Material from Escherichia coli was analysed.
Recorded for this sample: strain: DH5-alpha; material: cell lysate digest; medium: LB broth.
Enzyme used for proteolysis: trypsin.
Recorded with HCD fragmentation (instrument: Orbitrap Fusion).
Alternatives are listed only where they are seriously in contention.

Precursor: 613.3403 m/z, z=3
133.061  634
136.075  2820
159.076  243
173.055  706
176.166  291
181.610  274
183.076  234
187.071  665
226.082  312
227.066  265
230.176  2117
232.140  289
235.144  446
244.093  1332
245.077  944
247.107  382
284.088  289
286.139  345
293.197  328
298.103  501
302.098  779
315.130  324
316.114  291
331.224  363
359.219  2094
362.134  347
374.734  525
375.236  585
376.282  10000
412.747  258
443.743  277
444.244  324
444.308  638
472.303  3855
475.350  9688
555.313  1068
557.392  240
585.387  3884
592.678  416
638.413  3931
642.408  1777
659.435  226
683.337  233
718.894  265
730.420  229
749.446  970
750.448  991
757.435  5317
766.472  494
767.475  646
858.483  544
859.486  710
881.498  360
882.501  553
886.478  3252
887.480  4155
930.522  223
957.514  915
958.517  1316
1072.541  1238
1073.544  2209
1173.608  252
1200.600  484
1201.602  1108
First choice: [TMT6plex]-EILGDEADQYVK[TMT6plex] (confidence 0.99)
Modifications: a TMT 6/10/11-plex tag on the N-terminus and a TMT 6/10/11-plex tag on K12
Elemental formula: C76[13C]8H134N16[15N]2O27
Calculated mass: 1836.9875 Da
Bond coverage: 11 of 11
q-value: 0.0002
Protein: Isoleucine--tRNA ligase (ileS, Q8XA49)
Taxon: Escherichia coli
Observed mass: 1836.999 Da
Matched peaks: 376.282 = y1+; 475.350 = y2+; 638.413 = y3+; 766.472 = y4+; 881.498 = y5+; 359.219 = b1+; 472.303 = b2+; 585.387 = b3+; 642.408 = b4+; 757.435 = b5+; 886.478 = b6+; 957.514 = b7+; 1072.541 = b8+; 1200.600 = b9+; 749.446 = y4-NH3+; 331.224 = a1+; 444.308 = a2+; 557.392 = a3+; 858.483 = a6+; 159.076 = int(AD-CO); 173.055 = int(GD); 187.071 = int(AD); 227.066 = int(DE-H2O); 244.093 = int(DQ); 245.077 = int(DE); 284.088 = int(GDE-H2O); 286.139 = int(LGD); 298.103 = int(DEA-H2O); 302.098 = int(GDE); 315.130 = int(ADQ); 316.114 = int(DEA); 136.075 = Imm-Y